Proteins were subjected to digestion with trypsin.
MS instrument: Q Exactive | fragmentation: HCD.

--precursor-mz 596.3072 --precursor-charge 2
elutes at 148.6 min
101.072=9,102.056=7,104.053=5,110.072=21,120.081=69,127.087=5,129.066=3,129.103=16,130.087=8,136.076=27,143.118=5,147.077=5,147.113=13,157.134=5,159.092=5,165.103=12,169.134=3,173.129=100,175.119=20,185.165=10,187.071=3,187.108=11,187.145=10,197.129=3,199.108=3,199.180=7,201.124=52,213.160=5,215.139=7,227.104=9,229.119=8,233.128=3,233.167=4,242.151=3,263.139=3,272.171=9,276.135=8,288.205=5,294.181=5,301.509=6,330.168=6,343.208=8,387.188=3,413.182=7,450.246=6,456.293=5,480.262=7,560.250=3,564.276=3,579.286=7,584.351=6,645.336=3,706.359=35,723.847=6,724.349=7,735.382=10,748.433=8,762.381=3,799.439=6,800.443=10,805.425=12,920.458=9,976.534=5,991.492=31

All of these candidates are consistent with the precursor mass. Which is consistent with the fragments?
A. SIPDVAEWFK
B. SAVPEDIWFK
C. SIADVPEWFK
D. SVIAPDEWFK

Option: C; peptide: SIADVPEWFK. Matched b and y ions by option: 5 for A, 3 for B, 9 for C and 4 for D.

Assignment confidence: confident, 99%
Labelled peaks:
102.056	imm(E)
120.081	imm(F)
129.103	y1-H2O
130.087	y1-NH3
147.113	y1
159.092	imm(W)
169.134	int. VP-CO
173.129	a2
187.071	int. AD
197.129	int. VP
199.108	int. PE-CO
201.124	b2
227.104	int. PE
294.181	y2
387.188	b4
413.182	int. PEW
480.262	y3
560.250	int. PEWF
706.359	y5
805.425	y6
920.458	y7
991.492	y8
Probable second peptide in the scan: DLDQASLAAVSQQLAPR [z=3] - y1 175.119, b2 229.119, y2 272.171, y3 343.208, y4 456.293, y5 584.351, y7 799.439